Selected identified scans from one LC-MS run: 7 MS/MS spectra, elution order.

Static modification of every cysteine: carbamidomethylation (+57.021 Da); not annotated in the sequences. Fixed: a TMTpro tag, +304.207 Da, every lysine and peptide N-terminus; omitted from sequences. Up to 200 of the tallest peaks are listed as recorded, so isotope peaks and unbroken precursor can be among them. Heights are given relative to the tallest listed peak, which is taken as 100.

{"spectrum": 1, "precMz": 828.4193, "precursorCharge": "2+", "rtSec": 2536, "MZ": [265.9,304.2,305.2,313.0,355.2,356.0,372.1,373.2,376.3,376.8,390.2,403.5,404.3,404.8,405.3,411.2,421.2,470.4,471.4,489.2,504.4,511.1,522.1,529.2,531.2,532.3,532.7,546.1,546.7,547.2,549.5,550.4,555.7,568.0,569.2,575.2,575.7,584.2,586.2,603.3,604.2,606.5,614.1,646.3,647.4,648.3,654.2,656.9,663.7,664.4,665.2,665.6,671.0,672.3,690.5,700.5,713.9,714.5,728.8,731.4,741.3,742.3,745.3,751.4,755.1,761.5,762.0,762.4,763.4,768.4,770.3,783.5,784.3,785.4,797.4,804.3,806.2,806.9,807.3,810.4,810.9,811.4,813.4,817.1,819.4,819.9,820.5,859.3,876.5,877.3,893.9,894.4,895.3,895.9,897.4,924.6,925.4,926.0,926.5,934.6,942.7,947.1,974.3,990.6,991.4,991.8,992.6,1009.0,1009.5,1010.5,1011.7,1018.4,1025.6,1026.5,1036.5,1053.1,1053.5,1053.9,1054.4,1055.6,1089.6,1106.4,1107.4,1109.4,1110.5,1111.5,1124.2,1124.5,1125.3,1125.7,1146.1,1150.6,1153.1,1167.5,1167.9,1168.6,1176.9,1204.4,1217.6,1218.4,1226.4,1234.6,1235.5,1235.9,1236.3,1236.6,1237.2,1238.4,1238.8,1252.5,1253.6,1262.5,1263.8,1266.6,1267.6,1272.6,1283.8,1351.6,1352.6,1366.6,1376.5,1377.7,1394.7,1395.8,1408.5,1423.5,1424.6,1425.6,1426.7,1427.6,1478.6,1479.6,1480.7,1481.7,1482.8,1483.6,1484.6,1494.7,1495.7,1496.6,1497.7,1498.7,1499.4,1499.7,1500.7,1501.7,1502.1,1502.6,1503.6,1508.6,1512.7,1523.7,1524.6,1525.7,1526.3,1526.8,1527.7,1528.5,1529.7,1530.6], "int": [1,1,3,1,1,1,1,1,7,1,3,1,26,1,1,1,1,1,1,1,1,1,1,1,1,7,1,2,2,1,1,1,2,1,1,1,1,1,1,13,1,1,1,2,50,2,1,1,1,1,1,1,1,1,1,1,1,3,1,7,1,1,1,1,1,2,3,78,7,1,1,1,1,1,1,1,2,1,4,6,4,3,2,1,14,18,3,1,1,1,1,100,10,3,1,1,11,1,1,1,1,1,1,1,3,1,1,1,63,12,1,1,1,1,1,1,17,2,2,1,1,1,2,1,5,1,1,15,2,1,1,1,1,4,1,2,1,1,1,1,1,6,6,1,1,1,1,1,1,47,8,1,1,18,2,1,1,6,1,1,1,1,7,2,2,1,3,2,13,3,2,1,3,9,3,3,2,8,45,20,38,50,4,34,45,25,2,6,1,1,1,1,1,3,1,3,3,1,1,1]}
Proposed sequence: VQDDYQGGVQSR, 0.99
Formula: C63[13C]7H111N19[15N]2O25
Calculated mass: 1654.8236 Da
Precursor error: +0.3 ppm
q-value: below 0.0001
From protein: TsaA-like domain-containing protein (KY5_7260, A0A291QL36)
Fragment annotation: {"894.4": "y(8)", "762.4": "b(4)", "1009.5": "y(9)", "647.4": "b(3)", "1252.5": "y(11)", "404.3": "b(1)", "1266.6": "b(9)", "1053.5": "b(6)", "1124.5": "y(10)", "819.4": "prec-H2O^2", "603.3": "y(6)", "1010.5": "y(9) M+1", "925.4": "b(5)", "895.3": "y(8) M+1", "1481.7": "b(11)", "1253.6": "y(11) M+1", "1394.7": "b(10)", "731.4": "y(7)", "763.4": "b(4) M+1", "376.3": "a(1)", "532.3": "b(2)", "1234.6": "y(11)-H2O", "1110.5": "b(7)", "1167.5": "b(8)", "991.4": "y(9)-H2O", "390.2": "y(3)", "1482.8": "b(11) M+1", "648.3": "b(3) M+1", "1125.3": "y(10) M+1", "1395.8": "b(10) M+1", "1267.6": "b(9) M+1", "604.2": "y(6) M+1", "1111.5": "b(7) M+1"}

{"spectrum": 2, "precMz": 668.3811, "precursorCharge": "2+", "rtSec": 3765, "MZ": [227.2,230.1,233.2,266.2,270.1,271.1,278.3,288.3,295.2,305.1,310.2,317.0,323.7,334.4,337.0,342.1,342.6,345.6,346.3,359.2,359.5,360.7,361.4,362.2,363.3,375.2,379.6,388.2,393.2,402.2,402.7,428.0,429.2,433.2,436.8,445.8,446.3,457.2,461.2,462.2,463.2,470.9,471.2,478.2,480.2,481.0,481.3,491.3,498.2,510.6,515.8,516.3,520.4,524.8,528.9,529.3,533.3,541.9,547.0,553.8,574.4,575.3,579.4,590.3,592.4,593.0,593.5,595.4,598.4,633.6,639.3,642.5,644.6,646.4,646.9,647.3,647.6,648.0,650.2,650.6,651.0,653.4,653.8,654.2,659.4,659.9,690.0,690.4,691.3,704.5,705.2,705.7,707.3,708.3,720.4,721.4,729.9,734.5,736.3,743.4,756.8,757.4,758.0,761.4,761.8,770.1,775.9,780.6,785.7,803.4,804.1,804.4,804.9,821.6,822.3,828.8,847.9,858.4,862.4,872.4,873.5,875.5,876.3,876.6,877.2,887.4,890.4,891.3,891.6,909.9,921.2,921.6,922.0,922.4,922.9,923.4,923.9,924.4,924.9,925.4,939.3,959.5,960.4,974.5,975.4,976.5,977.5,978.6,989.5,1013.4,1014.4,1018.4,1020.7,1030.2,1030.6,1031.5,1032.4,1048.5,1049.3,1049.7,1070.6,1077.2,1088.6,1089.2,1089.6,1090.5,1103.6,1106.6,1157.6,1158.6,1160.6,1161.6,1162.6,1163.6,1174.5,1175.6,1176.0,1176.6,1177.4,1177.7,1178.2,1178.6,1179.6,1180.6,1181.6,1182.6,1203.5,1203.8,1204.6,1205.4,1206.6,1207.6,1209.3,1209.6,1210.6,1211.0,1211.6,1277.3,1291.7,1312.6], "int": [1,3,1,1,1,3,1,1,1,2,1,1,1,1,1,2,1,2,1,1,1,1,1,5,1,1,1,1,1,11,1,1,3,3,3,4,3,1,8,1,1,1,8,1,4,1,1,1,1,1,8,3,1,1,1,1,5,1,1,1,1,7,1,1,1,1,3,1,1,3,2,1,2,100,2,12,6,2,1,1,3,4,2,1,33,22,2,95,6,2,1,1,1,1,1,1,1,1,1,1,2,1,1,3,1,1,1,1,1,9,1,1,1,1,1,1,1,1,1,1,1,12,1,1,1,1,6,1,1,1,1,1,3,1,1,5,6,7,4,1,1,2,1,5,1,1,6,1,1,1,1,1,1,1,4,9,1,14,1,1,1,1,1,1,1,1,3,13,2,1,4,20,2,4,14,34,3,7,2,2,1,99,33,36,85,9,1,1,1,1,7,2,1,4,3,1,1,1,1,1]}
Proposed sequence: GVNDLSSALR, 0.99
Formula: C50[13C]7H99N15[15N]2O19
Calculated mass: 1334.7479 Da
Precursor error: -0.2 ppm
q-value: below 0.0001
From protein: ATPase dynein-related AAA domain-containing protein (KY5_4894, A0A291QE66)
Fragment annotation: {"646.4": "y(6)", "690.4": "b(4)", "659.4": "prec-H2O^2", "1161.6": "b(9)", "1048.5": "b(8)", "875.5": "y(8)", "1031.5": "b(8)-NH3", "803.4": "b(5)", "461.2": "b(2)", "575.3": "b(3)", "890.4": "b(6)", "977.5": "b(7)", "691.3": "b(4) M+1", "974.5": "y(9)", "362.2": "b(1)", "533.3": "y(5)", "1030.6": "b(8)-H2O", "516.3": "y(5)-NH3", "761.4": "y(7)", "433.2": "a(2)", "446.3": "y(4)", "271.1": "y(2)-NH3", "959.5": "b(7)-H2O", "1162.6": "b(9) M+1", "975.4": "y(9) M+1", "462.2": "b(2) M+1", "978.6": "b(7) M+1", "1032.4": "b(8)-NH3 M+1", "891.3": "b(6) M+1", "960.4": "b(7)-H2O M+1", "876.3": "y(8) M+1", "363.3": "b(1) M+1"}

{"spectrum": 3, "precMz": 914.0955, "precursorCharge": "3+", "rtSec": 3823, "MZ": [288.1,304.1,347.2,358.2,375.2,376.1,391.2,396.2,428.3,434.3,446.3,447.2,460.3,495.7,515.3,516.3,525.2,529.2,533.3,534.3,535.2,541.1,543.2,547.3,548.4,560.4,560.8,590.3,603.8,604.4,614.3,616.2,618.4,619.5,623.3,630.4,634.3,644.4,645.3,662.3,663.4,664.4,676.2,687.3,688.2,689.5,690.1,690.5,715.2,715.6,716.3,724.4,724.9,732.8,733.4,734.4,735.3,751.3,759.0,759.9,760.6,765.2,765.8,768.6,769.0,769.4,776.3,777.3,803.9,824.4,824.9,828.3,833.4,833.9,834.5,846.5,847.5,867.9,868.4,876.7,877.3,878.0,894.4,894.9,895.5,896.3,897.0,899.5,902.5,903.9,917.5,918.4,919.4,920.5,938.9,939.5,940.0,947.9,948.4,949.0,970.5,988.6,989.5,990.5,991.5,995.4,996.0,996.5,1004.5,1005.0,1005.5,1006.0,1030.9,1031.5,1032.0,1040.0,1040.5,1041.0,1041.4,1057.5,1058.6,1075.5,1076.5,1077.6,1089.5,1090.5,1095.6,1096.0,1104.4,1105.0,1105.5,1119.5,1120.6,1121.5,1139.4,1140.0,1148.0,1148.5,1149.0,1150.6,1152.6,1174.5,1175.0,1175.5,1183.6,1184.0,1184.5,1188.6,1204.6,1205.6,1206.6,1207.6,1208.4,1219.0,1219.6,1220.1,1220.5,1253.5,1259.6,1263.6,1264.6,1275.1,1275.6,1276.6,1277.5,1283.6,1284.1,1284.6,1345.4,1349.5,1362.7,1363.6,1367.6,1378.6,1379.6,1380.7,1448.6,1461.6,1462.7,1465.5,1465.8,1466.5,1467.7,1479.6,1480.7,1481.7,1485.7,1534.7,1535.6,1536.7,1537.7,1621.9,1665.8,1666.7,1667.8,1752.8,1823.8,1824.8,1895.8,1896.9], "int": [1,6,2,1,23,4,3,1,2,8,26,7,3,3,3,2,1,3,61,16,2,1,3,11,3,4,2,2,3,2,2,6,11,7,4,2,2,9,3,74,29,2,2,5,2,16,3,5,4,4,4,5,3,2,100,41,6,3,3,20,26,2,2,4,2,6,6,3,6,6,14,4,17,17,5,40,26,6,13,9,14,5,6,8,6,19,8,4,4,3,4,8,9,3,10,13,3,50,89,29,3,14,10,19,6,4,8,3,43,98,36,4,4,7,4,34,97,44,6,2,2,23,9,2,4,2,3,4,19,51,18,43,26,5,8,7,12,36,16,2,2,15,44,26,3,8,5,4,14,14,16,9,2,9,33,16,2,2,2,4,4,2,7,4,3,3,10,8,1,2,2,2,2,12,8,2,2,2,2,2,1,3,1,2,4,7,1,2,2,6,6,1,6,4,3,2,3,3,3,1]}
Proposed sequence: ELAADDAESGDSAESAALAESAAER, 0.99
Formula: C104[13C]7H179N29[15N]2O49
Calculated mass: 2739.2643 Da
Precursor error: +0.1 ppm
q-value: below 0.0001
From protein: Mannosylglycerate hydrolase MGH1-like glycoside hydrolase domain-containing protein (KY5_2556c, A0A291Q814)
Fragment annotation: {"733.4": "y(7)", "1040.5": "b(19)^2", "662.3": "y(6)", "533.3": "y(5)", "1105.0": "b(20)^2", "947.9": "b(17)^2", "1004.5": "b(18)^2", "1119.5": "b(8)", "734.4": "y(7) M+1", "846.5": "y(8)", "1148.5": "b(21)^2", "663.4": "y(6) M+1", "446.3": "y(4)", "1120.6": "b(8) M+1", "847.5": "y(8) M+1", "375.2": "y(3)", "1075.5": "y(11)", "990.5": "b(7)", "833.4": "b(14)^2", "1206.6": "b(9)", "689.5": "b(4)", "534.3": "y(5) M+1", "1174.5": "b(22)-H2O^2", "877.3": "b(15)^2", "988.6": "y(10)", "1204.6": "y(12)", "1378.6": "b(11)", "618.4": "b(3)", "547.3": "b(2)", "1284.1": "b(24)^2", "989.5": "y(10) M+1", "938.9": "b(17)-H2O^2", "919.4": "b(6)", "1076.5": "y(11) M+1", "1207.6": "b(9) M+1", "1219.0": "b(23)^2", "644.4": "y(6)-H2O", "1379.6": "b(11) M+1", "434.3": "b(1)", "447.2": "y(4) M+1", "1275.6": "y(13)", "1537.7": "b(13) M+1", "304.1": "y(2)", "991.5": "b(7) M+1", "1665.8": "b(14)", "1536.7": "b(13)", "1188.6": "b(9)-H2O", "899.5": "y(9)-H2O", "1276.6": "y(13) M+1", "376.1": "y(3) M+1", "1263.6": "b(10)", "1666.7": "b(14) M+1", "917.5": "y(9)", "1264.6": "b(10) M+1", "920.5": "b(6) M+1", "1824.8": "b(16) M+1", "1823.8": "b(16)", "970.5": "y(10)-H2O", "548.4": "b(2) M+1", "515.3": "y(5)-H2O", "1183.6": "b(22)^2", "1362.7": "y(14)", "1534.7": "y(16)", "1752.8": "b(15)", "1535.6": "y(16) M+1"}

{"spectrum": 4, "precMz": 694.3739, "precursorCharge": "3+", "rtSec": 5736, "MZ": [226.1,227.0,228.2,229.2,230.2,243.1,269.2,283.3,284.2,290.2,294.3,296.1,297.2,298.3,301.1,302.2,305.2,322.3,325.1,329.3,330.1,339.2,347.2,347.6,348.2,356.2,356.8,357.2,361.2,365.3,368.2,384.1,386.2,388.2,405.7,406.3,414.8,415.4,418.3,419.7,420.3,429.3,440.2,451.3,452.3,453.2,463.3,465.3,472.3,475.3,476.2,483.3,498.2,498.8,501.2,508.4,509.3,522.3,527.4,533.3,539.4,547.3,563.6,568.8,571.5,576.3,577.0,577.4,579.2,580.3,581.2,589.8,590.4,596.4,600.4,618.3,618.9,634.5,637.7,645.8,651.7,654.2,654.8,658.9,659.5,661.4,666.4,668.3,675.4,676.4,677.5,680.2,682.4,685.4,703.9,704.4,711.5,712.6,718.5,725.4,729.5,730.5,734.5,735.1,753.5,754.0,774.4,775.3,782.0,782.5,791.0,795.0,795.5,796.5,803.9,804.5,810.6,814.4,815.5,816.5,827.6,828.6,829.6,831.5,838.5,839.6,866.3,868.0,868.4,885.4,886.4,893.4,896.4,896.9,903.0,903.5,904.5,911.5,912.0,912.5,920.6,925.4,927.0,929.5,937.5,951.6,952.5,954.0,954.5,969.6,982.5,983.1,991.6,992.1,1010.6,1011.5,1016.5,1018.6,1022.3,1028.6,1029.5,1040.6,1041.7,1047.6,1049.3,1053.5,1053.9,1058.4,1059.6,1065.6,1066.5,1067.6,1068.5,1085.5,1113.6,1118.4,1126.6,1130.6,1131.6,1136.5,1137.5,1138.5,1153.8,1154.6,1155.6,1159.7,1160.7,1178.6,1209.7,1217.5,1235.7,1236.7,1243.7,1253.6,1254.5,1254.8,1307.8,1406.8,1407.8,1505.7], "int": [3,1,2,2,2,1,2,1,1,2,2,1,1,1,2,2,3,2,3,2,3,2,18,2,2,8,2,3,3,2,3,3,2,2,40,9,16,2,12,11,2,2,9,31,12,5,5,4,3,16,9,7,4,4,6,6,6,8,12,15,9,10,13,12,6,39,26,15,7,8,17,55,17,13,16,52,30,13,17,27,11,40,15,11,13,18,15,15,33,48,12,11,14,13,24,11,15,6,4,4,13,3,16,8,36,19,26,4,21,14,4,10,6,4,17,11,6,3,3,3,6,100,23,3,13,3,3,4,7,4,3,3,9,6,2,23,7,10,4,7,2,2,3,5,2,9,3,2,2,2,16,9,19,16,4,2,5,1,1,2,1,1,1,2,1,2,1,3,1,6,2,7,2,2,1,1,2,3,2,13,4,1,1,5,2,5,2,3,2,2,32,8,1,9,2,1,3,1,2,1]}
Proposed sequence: SLWM[Oxidation]LNLEVVTQGDR, 0.90
Formula: C85[13C]7H150N22[15N]2O28S
Calculated mass: 2080.0948 Da
Precursor error: +2.5 ppm
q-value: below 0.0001
From protein: TetR-family transcriptional regulator (KY5_5676, A0A291QGT5)
Fragment annotation: {"589.8": "b(7)^2", "654.2": "b(8)^2", "576.3": "y(5)", "753.5": "b(10)^2", "675.4": "y(6)", "774.4": "y(7)", "703.9": "b(9)^2", "903.5": "y(8)", "347.2": "y(3)", "803.9": "b(11)^2", "475.3": "y(4)", "838.5": "b(4)", "795.0": "b(11)-H2O^2", "896.4": "b(13)^2", "951.6": "b(5)", "904.5": "y(8) M+1", "1065.6": "b(6)", "1016.5": "y(9)", "868.0": "b(12)^2", "775.3": "y(7) M+1", "1178.6": "b(7)", "952.5": "b(5) M+1", "1307.8": "b(8)", "839.6": "b(4) M+1", "1130.6": "y(10)", "1066.5": "b(6) M+1", "954.0": "b(14)^2", "1131.6": "y(10) M+1", "1406.8": "b(9)", "1243.7": "y(11)"}

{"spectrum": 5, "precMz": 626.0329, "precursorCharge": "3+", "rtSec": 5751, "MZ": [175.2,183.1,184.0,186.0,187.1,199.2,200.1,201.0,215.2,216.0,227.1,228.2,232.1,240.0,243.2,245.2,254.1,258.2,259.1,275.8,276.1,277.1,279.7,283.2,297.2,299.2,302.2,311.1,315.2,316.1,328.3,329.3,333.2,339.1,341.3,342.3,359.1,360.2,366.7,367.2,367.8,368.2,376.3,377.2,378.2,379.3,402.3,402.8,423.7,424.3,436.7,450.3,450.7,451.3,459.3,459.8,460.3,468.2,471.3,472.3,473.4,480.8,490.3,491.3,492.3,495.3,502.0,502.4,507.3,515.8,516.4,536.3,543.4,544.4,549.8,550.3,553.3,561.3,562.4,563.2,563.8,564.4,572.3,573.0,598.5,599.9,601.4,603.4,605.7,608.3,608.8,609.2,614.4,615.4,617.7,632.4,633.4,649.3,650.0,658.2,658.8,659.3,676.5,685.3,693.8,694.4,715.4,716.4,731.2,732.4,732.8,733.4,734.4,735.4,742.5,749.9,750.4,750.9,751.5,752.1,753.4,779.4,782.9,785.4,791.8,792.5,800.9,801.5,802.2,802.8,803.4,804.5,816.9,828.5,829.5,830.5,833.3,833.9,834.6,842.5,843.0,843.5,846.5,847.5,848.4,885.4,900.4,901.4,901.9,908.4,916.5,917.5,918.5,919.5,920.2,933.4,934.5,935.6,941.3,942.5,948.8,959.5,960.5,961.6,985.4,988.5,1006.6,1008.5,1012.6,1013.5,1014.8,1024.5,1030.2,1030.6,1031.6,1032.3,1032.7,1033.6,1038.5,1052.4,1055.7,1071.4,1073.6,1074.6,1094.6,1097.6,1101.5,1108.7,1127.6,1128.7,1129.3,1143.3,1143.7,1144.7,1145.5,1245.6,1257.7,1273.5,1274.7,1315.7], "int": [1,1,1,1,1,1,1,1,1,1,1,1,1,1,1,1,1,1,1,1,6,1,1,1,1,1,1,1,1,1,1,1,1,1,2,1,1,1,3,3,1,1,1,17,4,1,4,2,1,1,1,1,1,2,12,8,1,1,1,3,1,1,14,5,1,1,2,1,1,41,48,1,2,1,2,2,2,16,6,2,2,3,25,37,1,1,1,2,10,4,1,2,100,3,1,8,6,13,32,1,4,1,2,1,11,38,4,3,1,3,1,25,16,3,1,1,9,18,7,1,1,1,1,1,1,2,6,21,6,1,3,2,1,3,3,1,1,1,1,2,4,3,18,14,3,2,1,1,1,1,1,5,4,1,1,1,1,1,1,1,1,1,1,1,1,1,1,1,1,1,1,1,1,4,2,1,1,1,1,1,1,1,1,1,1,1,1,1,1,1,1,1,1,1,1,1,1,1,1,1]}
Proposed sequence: ANLEANLITAALTTR, 0.99
Formula: C75[13C]7H143N21[15N]2O26
Calculated mass: 1875.0750 Da
Precursor error: +1.0 ppm
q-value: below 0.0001
From protein: 3-oxoacyl-[acyl-carrier protein] reductase (KY5_0201, A0A291Q0H6)
Fragment annotation: {"515.8": "b(7)^2", "573.0": "y(11)^2", "733.4": "y(7)", "572.3": "b(8)^2", "846.5": "y(8)", "750.9": "y(14)^2", "377.2": "y(3)", "561.3": "y(5)", "490.3": "y(4) or b(2)", "649.3": "b(10)-H2O^2", "459.3": "b(6)^2", "693.8": "y(13)^2 or b(11)^2", "750.4": "b(12)^2", "632.4": "y(6)", "276.1": "y(2)", "562.4": "y(5) M+1", "800.9": "b(13)^2", "917.5": "b(6)", "378.2": "y(3) M+1", "1030.6": "b(7)", "732.4": "b(4)", "367.2": "y(7)^2", "803.4": "b(5)", "829.5": "y(8)-NH3", "828.5": "y(8)-H2O", "1031.6": "b(7) M+1", "603.4": "b(3)", "543.4": "y(5)-H2O", "842.5": "b(14)-H2O^2", "804.5": "b(5) M+1", "830.5": "y(8)-NH3 M+1"}

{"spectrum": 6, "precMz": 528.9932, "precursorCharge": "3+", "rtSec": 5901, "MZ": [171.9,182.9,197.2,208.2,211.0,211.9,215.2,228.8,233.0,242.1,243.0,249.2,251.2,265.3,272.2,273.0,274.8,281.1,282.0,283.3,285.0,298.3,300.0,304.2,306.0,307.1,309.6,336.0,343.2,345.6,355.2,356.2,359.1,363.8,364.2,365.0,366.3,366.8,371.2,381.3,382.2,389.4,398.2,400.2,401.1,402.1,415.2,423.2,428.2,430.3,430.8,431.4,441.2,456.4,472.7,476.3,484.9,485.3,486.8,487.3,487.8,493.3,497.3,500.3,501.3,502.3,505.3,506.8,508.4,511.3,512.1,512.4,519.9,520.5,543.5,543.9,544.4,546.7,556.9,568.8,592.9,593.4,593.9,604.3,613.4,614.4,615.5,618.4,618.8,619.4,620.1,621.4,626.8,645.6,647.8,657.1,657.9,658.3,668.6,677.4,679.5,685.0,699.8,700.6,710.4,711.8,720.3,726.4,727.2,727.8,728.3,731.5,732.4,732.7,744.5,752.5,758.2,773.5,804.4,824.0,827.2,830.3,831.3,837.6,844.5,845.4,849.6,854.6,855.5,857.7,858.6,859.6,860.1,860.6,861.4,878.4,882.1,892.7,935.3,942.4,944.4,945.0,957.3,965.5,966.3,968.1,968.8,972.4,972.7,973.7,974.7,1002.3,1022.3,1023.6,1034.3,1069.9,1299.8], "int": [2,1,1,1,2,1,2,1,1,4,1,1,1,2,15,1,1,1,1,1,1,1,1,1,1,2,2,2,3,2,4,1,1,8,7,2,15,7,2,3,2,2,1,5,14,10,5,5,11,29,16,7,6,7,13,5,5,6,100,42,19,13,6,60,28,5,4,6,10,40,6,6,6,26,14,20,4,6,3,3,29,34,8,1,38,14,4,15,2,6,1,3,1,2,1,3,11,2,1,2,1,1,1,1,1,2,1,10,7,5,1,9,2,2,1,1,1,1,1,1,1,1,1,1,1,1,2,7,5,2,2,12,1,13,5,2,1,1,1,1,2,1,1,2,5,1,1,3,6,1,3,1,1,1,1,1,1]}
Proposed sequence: EALLQILVEPR, 0.99
Formula: C66[13C]7H126N16[15N]2O20
Calculated mass: 1583.9571 Da
Precursor error: +0.4 ppm
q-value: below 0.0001
From protein: ATP-dependent Clp protease ATP-binding subunit ClpX (clpX, A0A291Q880)
Fragment annotation: {"486.8": "b(6)^2", "500.3": "y(4)", "613.4": "y(5)", "593.4": "b(8)^2", "430.3": "b(5)^2", "618.4": "b(3)", "272.2": "y(2)", "366.3": "b(4)^2", "401.1": "y(3)", "614.4": "y(5) M+1", "543.5": "b(7)^2", "859.6": "b(5)", "428.2": "y(7)^2", "726.4": "y(6)", "731.5": "b(4)", "363.8": "y(6)^2", "854.6": "y(7)", "972.7": "b(6)", "505.3": "b(2)", "732.4": "b(4) M+1", "307.1": "y(5)^2", "973.7": "b(6) M+1"}

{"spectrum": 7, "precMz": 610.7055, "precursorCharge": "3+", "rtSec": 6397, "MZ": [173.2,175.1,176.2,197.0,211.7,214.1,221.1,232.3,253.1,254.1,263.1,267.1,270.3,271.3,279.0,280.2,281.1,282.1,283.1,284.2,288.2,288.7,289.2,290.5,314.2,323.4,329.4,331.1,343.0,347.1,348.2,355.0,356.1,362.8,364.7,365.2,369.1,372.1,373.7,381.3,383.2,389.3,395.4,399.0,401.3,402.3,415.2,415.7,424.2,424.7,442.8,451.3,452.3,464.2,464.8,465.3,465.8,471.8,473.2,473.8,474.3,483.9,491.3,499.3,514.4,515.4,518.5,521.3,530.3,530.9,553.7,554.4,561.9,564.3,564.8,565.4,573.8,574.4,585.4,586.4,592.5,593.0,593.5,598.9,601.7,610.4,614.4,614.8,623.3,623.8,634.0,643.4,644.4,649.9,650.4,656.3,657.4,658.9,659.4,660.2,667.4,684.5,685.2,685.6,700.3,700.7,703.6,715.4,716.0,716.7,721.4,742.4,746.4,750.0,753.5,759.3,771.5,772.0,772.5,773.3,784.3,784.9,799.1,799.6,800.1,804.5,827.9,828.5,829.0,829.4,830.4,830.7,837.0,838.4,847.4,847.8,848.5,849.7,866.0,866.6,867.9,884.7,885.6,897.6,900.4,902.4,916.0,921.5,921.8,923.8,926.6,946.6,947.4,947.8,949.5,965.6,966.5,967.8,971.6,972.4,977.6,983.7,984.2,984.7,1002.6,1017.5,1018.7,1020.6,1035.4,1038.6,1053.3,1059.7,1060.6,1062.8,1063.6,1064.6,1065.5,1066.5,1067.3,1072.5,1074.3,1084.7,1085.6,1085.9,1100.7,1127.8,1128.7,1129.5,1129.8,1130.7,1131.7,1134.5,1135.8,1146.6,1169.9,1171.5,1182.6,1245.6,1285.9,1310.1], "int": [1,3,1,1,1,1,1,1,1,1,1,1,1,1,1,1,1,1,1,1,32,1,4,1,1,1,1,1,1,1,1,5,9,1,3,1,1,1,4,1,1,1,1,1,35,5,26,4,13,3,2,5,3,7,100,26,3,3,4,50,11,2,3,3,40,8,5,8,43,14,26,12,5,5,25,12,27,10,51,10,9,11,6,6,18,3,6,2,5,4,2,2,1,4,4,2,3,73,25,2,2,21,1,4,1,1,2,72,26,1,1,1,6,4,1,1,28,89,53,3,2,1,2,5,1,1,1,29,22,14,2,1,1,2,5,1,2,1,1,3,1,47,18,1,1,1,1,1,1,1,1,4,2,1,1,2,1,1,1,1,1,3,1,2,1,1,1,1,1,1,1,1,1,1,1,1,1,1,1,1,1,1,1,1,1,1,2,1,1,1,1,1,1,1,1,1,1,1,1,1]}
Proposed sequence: ADPSATVLSVALLLR, 0.99
Formula: C76[13C]7H145N19[15N]2O24
Calculated mass: 1829.0947 Da
Precursor error: -0.0 ppm
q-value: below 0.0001
From protein: 3-isopropylmalate dehydrogenase (leuB, A0A291QGM3)
Fragment annotation: {"464.8": "b(7)-H2O^2", "772.0": "b(13)^2", "658.9": "b(11)^2", "715.4": "b(12)^2", "585.4": "y(5)", "473.8": "b(7)^2", "884.7": "y(8)", "530.3": "b(8)^2", "514.4": "y(4)", "401.3": "y(3)", "288.2": "y(2)", "828.5": "b(14)^2", "771.5": "y(7)", "573.8": "b(9)^2", "564.8": "b(9)-H2O^2", "684.5": "y(6)", "885.6": "y(8) M+1", "424.2": "b(6)^2", "586.4": "y(5) M+1", "521.3": "b(8)-H2O^2", "515.4": "y(4) M+1", "746.4": "b(5)", "614.4": "b(10)-H2O^2", "847.4": "b(6)", "402.3": "y(3) M+1", "946.6": "b(7)", "649.9": "b(11)-H2O^2", "491.3": "b(2)", "175.1": "y(1)", "983.7": "y(9)", "657.4": "b(4)-H2O", "866.6": "y(8)-H2O", "1128.7": "b(9)-H2O", "442.8": "y(8)^2"}

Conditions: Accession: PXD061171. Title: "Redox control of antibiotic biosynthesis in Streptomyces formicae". The sample analysed here came from Streptomyces formicae. Sample conditions: material: whole-cell biomass; medium: SFM agar; time: 5 days growth. Enzyme used for proteolysis: trypsin. The mass spectrometer used was Orbitrap Eclipse, with CID as the fragmentation method. Fragment tolerance: 0.5 m/z.